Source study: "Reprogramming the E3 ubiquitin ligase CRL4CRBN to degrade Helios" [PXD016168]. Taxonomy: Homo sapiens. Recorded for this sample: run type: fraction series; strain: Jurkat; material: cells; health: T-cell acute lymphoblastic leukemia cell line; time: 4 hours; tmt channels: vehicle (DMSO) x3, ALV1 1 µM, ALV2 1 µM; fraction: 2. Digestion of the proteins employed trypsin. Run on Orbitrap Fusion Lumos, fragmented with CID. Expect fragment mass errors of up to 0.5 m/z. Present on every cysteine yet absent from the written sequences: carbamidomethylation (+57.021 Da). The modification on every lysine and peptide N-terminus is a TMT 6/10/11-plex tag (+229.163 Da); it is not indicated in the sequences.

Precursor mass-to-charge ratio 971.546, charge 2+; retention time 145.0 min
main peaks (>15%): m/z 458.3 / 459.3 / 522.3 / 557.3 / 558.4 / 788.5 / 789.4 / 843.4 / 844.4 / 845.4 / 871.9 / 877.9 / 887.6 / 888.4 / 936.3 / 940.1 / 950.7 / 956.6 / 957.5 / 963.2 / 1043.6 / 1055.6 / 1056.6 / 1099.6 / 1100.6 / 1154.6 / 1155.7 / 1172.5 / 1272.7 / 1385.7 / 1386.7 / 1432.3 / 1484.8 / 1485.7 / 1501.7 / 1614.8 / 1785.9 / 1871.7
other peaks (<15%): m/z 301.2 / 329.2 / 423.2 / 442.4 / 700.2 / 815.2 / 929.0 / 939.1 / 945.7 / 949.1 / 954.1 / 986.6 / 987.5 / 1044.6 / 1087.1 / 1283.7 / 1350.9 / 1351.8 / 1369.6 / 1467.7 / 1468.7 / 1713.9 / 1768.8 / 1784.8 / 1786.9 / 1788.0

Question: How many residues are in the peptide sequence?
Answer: 17 residues.

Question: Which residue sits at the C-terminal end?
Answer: R, that is, arginine.

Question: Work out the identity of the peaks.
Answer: 301.2 [a1], 329.2 [b1], 442.4 [b2], 458.3 [y4], 459.3 [y4 iso1], 557.3 [b3], 558.4 [b3 iso1], 788.5 [y8], 789.4 [y8 iso1], 843.4 [b6], 844.4 [b6 iso1], 887.6 [y9], 956.6 [b7], 986.6 [y10], 1055.6 [b8], 1099.6 [y11], 1154.6 [b9], 1369.6 [b12], 1385.7 [y14], 1467.7 [b13-NH3], 1468.7 [b13-NH3 iso1], 1484.8 [b13]

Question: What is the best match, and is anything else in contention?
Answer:
1. VLDNGDIVVGASDGIIR	99%